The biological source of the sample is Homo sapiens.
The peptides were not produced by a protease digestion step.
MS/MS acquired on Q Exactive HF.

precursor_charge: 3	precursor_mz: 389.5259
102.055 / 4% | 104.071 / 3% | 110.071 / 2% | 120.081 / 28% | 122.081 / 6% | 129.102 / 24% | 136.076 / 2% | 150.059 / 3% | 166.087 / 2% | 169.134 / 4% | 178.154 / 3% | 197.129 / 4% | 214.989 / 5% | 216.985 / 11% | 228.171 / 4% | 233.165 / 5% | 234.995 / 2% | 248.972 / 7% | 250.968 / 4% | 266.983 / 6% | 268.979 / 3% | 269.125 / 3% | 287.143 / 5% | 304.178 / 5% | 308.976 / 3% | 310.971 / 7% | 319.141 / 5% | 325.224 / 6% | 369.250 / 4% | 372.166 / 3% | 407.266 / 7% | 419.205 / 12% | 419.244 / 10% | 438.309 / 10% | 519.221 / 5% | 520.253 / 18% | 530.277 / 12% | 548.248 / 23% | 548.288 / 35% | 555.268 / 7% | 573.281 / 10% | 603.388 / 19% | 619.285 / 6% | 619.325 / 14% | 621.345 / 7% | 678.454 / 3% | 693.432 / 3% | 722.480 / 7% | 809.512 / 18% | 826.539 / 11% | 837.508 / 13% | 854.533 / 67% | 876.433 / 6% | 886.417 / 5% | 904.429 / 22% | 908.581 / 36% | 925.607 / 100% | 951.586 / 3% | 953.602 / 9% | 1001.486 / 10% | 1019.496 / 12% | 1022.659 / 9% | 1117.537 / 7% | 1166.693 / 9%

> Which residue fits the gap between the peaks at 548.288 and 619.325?
The observed gap, 71.037, agrees with the residue mass of alanine (A), 71.037.

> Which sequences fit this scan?
FRDEAERIM (almost certain, 99%)

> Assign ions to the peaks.
y1 150.059 | y3 419.244 | y4 548.288 | y5 619.325 | y8 1019.496 | b2 304.178 | b3 419.205 | b4 548.248 | b5 619.285 | b7 904.429 | y4-H2O 530.277 | y8-H2O 1001.486 | b7-H2O 886.417 | a4 520.253 | a7 876.433 | Imm-E 102.055 | Imm-F 120.081

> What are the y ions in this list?
y1, y3, y4, y5 and y8.